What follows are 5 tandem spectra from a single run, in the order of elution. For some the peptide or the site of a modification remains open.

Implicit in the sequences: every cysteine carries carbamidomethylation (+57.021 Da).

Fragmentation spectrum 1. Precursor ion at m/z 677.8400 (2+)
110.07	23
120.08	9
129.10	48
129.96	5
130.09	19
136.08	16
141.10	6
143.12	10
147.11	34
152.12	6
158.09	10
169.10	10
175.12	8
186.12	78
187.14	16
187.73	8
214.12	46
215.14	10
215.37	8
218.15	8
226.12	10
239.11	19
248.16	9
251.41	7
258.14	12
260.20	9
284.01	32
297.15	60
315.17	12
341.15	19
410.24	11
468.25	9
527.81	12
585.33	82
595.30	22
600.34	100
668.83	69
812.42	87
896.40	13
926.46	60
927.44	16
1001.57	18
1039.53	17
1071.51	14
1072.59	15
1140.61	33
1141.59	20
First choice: NVTLNPDPNEIK via the M+1 peak (prob. 70%); or NVTLN(deam)PDPNEIK (prob. 15%)
Peak assignments, taking the likeliest candidate: 129.10 [y1-H2O+], 130.09 [y1-NH3+], 147.11 [y1+], 186.12 [a2+], 187.14 [int. TL-CO], 214.12 [b2+], 215.14 [int. TL], 260.20 [y2+], 297.15 [b3-H2O+], 315.17 [b3+], 341.15 [int. PNE], 410.24 [b4-H2O+], 600.34 [y5+], 668.83 [precursor-NH3++], 812.42 [y7+], 926.46 [y8+], 1039.53 [y9+]

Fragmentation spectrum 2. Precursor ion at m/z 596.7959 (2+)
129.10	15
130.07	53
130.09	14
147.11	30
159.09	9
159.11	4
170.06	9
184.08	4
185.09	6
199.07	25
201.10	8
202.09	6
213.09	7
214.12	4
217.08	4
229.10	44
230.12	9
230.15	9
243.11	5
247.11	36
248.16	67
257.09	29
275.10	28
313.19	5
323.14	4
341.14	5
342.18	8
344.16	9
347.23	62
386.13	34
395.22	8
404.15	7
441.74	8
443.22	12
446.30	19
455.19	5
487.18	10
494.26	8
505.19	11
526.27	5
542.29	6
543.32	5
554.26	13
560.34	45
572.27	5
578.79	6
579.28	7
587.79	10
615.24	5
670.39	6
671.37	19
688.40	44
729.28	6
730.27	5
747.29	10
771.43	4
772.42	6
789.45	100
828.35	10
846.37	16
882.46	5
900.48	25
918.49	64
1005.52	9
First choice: WSETQNVVTK via the M+1 peak (prob. 90%)
Modifications: none | Explained intensity: 62%
Peak assignments: 129.10 [y1-H2O+], 130.09 [y1-NH3+], 147.11 [y1+], 159.09 [imm W], 199.07 [int. SE-H2O], 214.12 [int. NV], 217.08 [int. SE], 230.15 [y2-H2O+], 243.11 [int. QN], 248.16 [y2+], 313.19 [int. NVV], 342.18 [int. QNV], 344.16 [int. TQN], 347.23 [y3+], 395.22 [y7++], 443.22 [int. TQNV], 446.30 [y4+], 494.26 [y9-H2O++], 543.32 [y5-NH3+], 560.34 [y5+], 587.79 [precursor-NH3++], 615.24 [b5-NH3+], 670.39 [y6-H2O+], 671.37 [y6-NH3+], 688.40 [y6+], 729.28 [b6-NH3+], 771.43 [y7-H2O+], 772.42 [y7-NH3+], 789.45 [y7+], 828.35 [b7-NH3+], 900.48 [y8-H2O+], 918.49 [y8+], 1005.52 [y9+]

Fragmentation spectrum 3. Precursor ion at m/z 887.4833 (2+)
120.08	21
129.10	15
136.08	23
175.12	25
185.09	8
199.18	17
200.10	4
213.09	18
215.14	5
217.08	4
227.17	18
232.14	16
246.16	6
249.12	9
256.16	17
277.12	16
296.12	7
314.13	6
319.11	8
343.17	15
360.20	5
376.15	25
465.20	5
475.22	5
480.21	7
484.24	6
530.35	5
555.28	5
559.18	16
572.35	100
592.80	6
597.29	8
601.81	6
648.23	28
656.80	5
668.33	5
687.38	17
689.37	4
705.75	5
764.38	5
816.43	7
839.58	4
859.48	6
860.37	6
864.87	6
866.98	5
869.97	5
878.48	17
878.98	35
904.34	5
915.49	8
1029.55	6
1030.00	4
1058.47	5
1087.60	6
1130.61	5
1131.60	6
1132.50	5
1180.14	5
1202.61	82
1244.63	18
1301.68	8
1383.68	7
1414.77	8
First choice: LLFRNTNVEDVLNAR (prob. 99%)
Modifications: none | Explained intensity: 55%
Peak assignments: 120.08 [imm F], 175.12 [y1+], 199.18 [a2+], 227.17 [b2+], 246.16 [y2+], 343.17 [y3-NH3+], 360.20 [y3+], 530.35 [b4+], 572.35 [y5+], 592.80 [b10-H2O++], 601.81 [b10++], 687.38 [y6+], 816.43 [y7+], 859.48 [b7+], 878.48 [precursor-H2O++], 878.98 [precursor-NH3++], 915.49 [y8+], 1087.60 [b9+], 1202.61 [b10+], 1244.63 [y11+], 1301.68 [b11+], 1414.77 [b12+]

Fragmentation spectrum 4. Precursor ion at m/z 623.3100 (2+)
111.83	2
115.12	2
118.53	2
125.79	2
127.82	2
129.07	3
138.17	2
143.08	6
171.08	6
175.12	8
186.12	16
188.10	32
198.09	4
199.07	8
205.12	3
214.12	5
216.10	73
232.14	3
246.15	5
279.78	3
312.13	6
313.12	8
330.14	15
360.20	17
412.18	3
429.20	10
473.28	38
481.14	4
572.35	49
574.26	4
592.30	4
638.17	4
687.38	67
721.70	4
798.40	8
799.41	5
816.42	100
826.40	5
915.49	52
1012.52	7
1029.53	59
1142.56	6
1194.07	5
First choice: NTNVEDVLNAR via the M+1 peak (prob. 90%)
Modifications: none | Explained intensity: 86%
Peak assignments: 175.12 [y1+], 186.12 [int. NV-CO], 188.10 [a2+], 198.09 [b2-H2O+], 199.07 [b2-NH3+], 214.12 [int. NV], 216.10 [b2+], 246.15 [y2+], 312.13 [b3-H2O+], 313.12 [b3-NH3+], 330.14 [b3+], 360.20 [y3+], 412.18 [b4-NH3+], 473.28 [y4+], 572.35 [y5+], 687.38 [y6+], 816.42 [y7+], 915.49 [y8+], 1012.52 [y9-NH3+], 1029.53 [y9+]

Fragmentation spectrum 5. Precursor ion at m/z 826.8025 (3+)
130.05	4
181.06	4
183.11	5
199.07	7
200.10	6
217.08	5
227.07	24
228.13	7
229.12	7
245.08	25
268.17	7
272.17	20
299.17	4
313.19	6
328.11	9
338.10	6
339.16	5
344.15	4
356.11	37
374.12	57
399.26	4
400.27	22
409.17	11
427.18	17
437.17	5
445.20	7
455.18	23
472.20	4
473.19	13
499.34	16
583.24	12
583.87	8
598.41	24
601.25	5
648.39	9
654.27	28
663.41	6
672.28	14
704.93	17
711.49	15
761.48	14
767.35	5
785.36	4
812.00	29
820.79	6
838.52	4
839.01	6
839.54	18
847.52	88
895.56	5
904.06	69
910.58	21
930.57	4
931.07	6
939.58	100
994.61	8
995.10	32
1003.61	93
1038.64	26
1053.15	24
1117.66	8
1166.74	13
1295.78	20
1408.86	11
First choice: EDEVQAIATLIEKQAQIVVKPR (prob. 99%)
Modifications: none | Explained intensity: 90%
Peak assignments: 200.10 [int. QA], 217.08 [a2+], 227.07 [b2-H2O+], 228.13 [int. VQ], 229.12 [int. EV], 245.08 [b2+], 272.17 [y2+], 299.17 [int. VQA], 313.19 [int. QAI], 344.15 [int. DEV], 356.11 [b3-H2O+], 374.12 [b3+], 399.26 [int. IATL], 400.27 [y3+], 455.18 [b4-H2O+], 472.20 [int. DEVQ], 473.19 [b4+], 499.34 [y4+], 583.24 [b5-H2O+], 583.87 [y10++], 598.41 [y5+], 601.25 [b5+], 648.39 [y11++], 654.27 [b6-H2O+], 672.28 [b6+], 704.93 [y12++], 711.49 [y6+], 761.48 [y13++], 812.00 [y14++], 820.79 [precursor-H2O+++], 838.52 [y15-H2O++], 839.01 [y15-NH3++], 839.54 [y7+], 847.52 [y15++], 904.06 [y16++], 910.58 [y8+], 930.57 [y17-H2O++], 931.07 [y17-NH3++], 939.58 [y17++], 994.61 [y18-H2O++], 995.10 [y18-NH3++], 1003.61 [y18++], 1038.64 [y9+], 1053.15 [y19++], 1117.66 [y20++], 1166.74 [y10+], 1295.78 [y11+], 1408.86 [y12+]

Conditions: The biological material was derived from Homo sapiens. Peptides were produced with trypsin as the protease. Which fragmentation method? HCD.